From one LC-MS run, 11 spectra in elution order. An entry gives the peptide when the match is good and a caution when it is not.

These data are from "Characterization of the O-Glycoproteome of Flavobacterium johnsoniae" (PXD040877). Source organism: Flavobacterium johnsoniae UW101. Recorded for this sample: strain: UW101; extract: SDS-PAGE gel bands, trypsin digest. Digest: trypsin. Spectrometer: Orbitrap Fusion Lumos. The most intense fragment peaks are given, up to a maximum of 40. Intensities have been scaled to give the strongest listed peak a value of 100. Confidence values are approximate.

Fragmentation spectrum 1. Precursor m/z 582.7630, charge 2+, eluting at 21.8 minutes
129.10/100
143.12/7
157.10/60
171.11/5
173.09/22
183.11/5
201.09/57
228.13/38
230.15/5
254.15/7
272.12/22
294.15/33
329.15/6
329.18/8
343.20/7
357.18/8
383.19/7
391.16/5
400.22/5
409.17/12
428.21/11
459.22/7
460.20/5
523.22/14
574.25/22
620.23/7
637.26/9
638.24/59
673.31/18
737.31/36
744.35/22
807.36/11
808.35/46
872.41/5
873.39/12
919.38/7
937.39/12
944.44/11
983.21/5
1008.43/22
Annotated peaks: 129.10 a(2) | 157.10 b(2) | 638.24 y(5) | 201.09 int. AE | 808.35 y(7) | 228.13 b(3) | 737.31 y(6) | 294.15 y(2) | 574.25 prec-NH3(2+) | 744.35 y(7)-CH4SO | 272.12 int. AEA | 173.09 int. AE-CO | 1008.43 y(9) | 673.31 y(6)-CH4SO | 523.22 y(4) | 873.39 y(8)-CH4SO | 409.17 y(3) | 937.39 y(8) | 944.44 y(9)-CH4SO | 428.21 b(5) | 329.18 a(4) | 357.18 b(4) | 459.22 y(4)-CH4SO | 620.23 y(5)-H2O | 143.12 int. VA-CO | 919.38 y(8)-H2O | 329.15 int. VN[+0.9840]N | 400.22 a(5) | 171.11 int. VA | 460.20 y(8)-H2O(2+) | 230.15 y(2)-CH4SO | 391.16 y(3)-H2O
Likeliest peptide: GVAEAVN[+0.9840]NDM[+15.9949]K
Confidence: probable
Modifications: deamidation on N7 and oxidation on M10; Monoisotopic mass: 1163.5129 Da; Explained intensity: 93%; Backbone bonds with an ion: 8 of 10; Neutral mass: 1163.511 Da; Stretches of unproven order: G1-V2, M10-K11

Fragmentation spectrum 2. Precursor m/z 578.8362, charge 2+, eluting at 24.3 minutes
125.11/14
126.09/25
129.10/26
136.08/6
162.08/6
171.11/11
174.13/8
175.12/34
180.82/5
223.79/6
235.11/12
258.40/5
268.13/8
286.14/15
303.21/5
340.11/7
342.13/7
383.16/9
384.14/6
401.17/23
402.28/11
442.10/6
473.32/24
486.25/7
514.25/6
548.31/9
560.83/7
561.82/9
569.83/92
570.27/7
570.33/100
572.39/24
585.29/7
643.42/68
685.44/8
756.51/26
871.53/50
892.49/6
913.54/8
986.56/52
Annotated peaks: 570.33 prec-NH3(2+) | 569.83 prec-H2O(2+) | 643.42 y(6) | 986.56 y(9) | 871.53 y(8) | 175.12 y(1) | 756.51 y(7) | 572.39 y(5) | 473.32 y(4) | 401.17 b(3) | 286.14 b(2) | 171.11 b(1) | 402.28 y(3) | 383.16 b(3)-H2O | 268.13 b(2)-H2O | 585.29 b(5) | 486.25 a(4) | 514.25 b(4) | 384.14 b(3)-NH3 | 303.21 y(2)
Likeliest peptide: [+42.0106]-KDDIAVAVKR
Confidence: probable
Modifications: acetylation on the N-terminus; Monoisotopic mass: 1155.6612 Da; Explained intensity: 75%; Backbone bonds with an ion: 9 of 9; Neutral mass: 1155.658 Da; Stretches of unproven order: none

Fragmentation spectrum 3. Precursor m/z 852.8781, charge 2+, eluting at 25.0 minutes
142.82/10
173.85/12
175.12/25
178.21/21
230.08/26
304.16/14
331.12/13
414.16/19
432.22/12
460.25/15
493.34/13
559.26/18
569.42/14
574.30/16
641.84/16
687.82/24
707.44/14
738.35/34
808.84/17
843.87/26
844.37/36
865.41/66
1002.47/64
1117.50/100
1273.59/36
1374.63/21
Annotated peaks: 1117.50 y(9) | 865.41 y(7) | 1002.47 y(8) | 844.37 prec-NH3(2+) | 1273.59 y(11) | 738.35 y(13)(2+) | 230.08 b(2) | 843.87 prec-H2O(2+) | 175.12 y(1) | 687.82 y(12)(2+) | 1374.63 y(12) | 414.16 b(4)-H2O | 559.26 y(9)(2+) | 574.30 y(5) | 460.25 y(4) | 304.16 y(2) | 331.12 b(3)
Likeliest peptide: DNTTGVDHTW[+3.9949]NGVER
Confidence: probable
Modifications: oxidation to kynurenine on W10; Monoisotopic mass: 1703.7499 Da; Explained intensity: 81%; Backbone bonds with an ion: 10 of 14; Neutral mass: 1703.742 Da; Stretches of unproven order: D1-N2, G5-V6, T9-W10, G12-V13

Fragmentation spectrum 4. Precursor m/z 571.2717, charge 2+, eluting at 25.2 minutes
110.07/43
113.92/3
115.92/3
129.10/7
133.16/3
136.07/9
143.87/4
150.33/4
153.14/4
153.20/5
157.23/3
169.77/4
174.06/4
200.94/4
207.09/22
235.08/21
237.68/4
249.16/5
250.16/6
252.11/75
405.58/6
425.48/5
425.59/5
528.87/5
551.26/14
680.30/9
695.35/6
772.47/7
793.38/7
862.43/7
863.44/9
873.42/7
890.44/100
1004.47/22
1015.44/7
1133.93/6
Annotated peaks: 890.44 y(7) | 252.11 b(2) | 110.07 immonium H | 1004.47 y(8) | 235.08 b(2)-NH3 | 551.26 y(4) | 680.30 y(5) | 793.38 y(6)
Likeliest peptide: HNPIEGTW[+31.9898]R
Confidence: probable
Modifications: dioxidation on W8; Monoisotopic mass: 1140.5312 Da; Explained intensity: 64%; Backbone bonds with an ion: 5 of 8; Neutral mass: 1140.529 Da; Stretches of unproven order: G6-R9

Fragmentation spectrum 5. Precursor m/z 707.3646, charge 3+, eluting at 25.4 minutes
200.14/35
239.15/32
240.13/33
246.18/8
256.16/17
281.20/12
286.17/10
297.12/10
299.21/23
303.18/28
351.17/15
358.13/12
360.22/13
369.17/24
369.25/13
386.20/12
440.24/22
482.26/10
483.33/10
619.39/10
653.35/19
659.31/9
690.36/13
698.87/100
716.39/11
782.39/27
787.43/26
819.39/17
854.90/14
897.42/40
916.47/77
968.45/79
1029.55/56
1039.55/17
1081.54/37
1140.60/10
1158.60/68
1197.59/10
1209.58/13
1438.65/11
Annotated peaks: 968.45 y(9) | 897.42 y(8) | 1081.54 y(10) | 200.14 b(2) | 303.18 y(3) | 782.39 y(7) | 299.21 b(3) | 440.24 y(4) | 653.35 y(6) | 819.39 y(16)(2+) | 1039.55 b(11) | 854.90 y(17)(2+) | 358.13 int. NN[+0.9840]Q | 281.20 b(3)-H2O | 483.33 b(5)
Likeliest peptide: AKVIAGAANN[+0.9840]QLADENVHGAR
Confidence: uncertain
Also possible: AKVIAGAAN[+0.9840]NQLADENVHGAR - uncertain; AKVIAGAANNQ[+0.9840]LADENVHGAR - outside chance
Too few site-determining ions to place the modification firmly.
Neutral mass: 2119.072 Da

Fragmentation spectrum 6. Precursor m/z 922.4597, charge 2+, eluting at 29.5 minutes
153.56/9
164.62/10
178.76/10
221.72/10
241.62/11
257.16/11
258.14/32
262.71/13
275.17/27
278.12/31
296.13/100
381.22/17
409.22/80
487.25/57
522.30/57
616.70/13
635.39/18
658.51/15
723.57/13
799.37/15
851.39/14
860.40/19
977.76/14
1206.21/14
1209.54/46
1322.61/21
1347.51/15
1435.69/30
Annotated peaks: 296.13 b(3) | 409.22 b(4) | 522.30 b(5) | 487.25 y(4) | 1209.54 y(11) | 258.14 y(2)-NH3 | 278.12 b(3)-H2O | 1435.69 y(13) | 275.17 y(2) | 1322.61 y(12) | 860.40 y(8) | 635.39 b(6) | 381.22 a(4) | 257.16 y(2)-H2O
Likeliest peptide: ASHILIGYEGSQTPN[+0.9840]QK
Confidence: probable
Modifications: deamidation on N15; Monoisotopic mass: 1842.9112 Da; Explained intensity: 76%; Backbone bonds with an ion: 7 of 16; Neutral mass: 1842.905 Da; Stretches of unproven order: A1-H3, G7-E9, G10-T13, P14-N15, Q16-K17

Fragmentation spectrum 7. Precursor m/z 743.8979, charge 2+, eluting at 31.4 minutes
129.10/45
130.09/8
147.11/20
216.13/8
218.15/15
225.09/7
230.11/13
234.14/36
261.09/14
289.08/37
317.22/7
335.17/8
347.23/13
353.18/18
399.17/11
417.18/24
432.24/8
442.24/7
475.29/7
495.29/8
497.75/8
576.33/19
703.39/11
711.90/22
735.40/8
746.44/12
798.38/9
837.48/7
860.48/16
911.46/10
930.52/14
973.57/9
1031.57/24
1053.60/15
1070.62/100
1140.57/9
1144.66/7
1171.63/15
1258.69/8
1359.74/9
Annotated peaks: 1070.62 y(10) | 129.10 y(1)-H2O | 289.08 b(2) | 234.14 y(2) | 417.18 b(3) | 147.11 y(1) | 576.33 y(5) | 860.48 y(8) | 1053.60 y(10)-NH3 | 261.09 a(2) | 230.11 int. TQ | 347.23 y(3) | 746.44 y(7) | 399.17 b(3)-H2O | 911.46 b(8) | 1140.57 b(10) | 798.38 b(7) | 973.57 y(9) | 130.09 y(1)-NH3 | 216.13 y(2)-H2O | 495.29 int. PINGI | 497.75 b(9)-H2O(2+) | 475.29 y(4)
Likeliest peptide: [+42.0106]-MDKPINGITQISK
Confidence: probable
Modifications: acetylation on the N-terminus; Monoisotopic mass: 1485.7861 Da; Explained intensity: 70%; Backbone bonds with an ion: 11 of 12; Neutral mass: 1485.781 Da; Stretches of unproven order: M1-D2

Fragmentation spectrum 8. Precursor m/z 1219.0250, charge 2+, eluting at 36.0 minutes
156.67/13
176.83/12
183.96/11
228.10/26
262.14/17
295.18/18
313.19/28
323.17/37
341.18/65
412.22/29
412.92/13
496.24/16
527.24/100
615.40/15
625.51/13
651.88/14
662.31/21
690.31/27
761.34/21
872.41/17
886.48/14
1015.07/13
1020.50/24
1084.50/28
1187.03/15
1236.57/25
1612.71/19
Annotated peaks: 527.24 b(6) | 341.18 b(4) | 323.17 b(4)-H2O | 412.22 b(5) | 1084.50 y(9) | 313.19 a(4) | 690.31 b(7) | 228.10 b(3) | 1236.57 y(11)-CH4SO | 1020.50 y(9)-CH4SO | 761.34 b(8) | 662.31 a(7) | 1612.71 y(14)-CH4SO | 262.14 y(2) | 872.41 y(7) | 496.24 y(4) | 1187.03 prec-CH4SO(2+)
Likeliest peptide: [+26.0157]-GGSIADYAFNDSEPDKM[+15.9949]TAYDK
Confidence: uncertain
Neutral mass: 2436.035 Da

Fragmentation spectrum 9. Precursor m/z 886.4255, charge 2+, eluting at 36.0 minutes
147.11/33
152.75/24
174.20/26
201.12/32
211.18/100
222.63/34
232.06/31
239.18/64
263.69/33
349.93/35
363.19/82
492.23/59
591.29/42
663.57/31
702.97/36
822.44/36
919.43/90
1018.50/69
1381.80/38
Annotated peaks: 211.18 a(2) | 919.43 b(8) | 363.19 y(3) | 1018.50 b(9) | 239.18 b(2) | 492.23 y(4) | 591.29 y(5) | 147.11 y(1)
Likeliest peptide: [+26.0157]-IVEDHNGQVYVESEK
Confidence: favoured
Neutral mass: 1770.836 Da

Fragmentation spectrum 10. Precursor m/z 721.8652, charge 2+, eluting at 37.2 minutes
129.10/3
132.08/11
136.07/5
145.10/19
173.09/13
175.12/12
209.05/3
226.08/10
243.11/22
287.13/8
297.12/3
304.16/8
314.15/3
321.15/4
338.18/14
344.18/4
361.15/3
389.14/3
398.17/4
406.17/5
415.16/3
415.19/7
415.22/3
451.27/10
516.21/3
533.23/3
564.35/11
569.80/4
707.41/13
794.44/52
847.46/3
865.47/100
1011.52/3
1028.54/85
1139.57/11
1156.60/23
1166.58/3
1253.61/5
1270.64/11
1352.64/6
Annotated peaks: 865.47 y(7) | 1028.54 y(8) | 794.44 y(6) | 1156.60 y(9) | 243.11 int. NQ | 145.10 a(2) | 338.18 y(2) | 173.09 b(2) | 707.41 y(5) | 175.12 y(1) | 1270.64 y(10) | 564.35 y(4) | 1139.57 y(9)-NH3 | 451.27 y(3) | 287.13 b(3) | 415.19 b(4) | 136.07 immonium Y | 1253.61 y(10)-NH3 | 406.17 int. NQY | 321.15 y(2)-NH3 | 569.80 y(9)-H2O(2+) | 398.17 b(4)-NH3 | 344.18 int. SE[+14.0157]L | 1011.52 y(8)-NH3 | 415.22 int. ASE[+14.0157]L | 314.15 int. ANQ | 847.46 y(7)-H2O
Likeliest peptide: TANQYASE[+14.0157]LIYR
Confidence: probable
Modifications: methylation on E8; Monoisotopic mass: 1441.7201 Da; Explained intensity: 88%; Backbone bonds with an ion: 10 of 11; Neutral mass: 1441.716 Da; Stretches of unproven order: T1-A2

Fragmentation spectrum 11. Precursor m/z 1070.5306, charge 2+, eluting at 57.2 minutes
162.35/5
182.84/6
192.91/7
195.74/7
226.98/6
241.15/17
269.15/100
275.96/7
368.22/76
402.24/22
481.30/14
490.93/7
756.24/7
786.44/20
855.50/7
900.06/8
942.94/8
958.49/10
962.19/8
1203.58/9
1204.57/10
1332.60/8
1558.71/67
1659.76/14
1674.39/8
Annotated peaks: 269.15 b(2) | 368.22 b(3) | 1558.71 y(14) | 402.24 y(3) | 786.44 y(7) | 241.15 a(2) | 481.30 b(4) | 1659.76 y(15) | 958.49 y(9) | 1203.58 y(11)
Likeliest peptide: [+26.0157]-IEVITPEENMGDIVGDLNR
Confidence: probable
Modifications: an acetaldehyde adduct on the N-terminus; Monoisotopic mass: 2139.0518 Da; Explained intensity: 76%; Backbone bonds with an ion: 8 of 18; Neutral mass: 2139.047 Da; Stretches of unproven order: I1-E2, P6-E8, N9-M10, G11-D12, I13-D16, L17-R19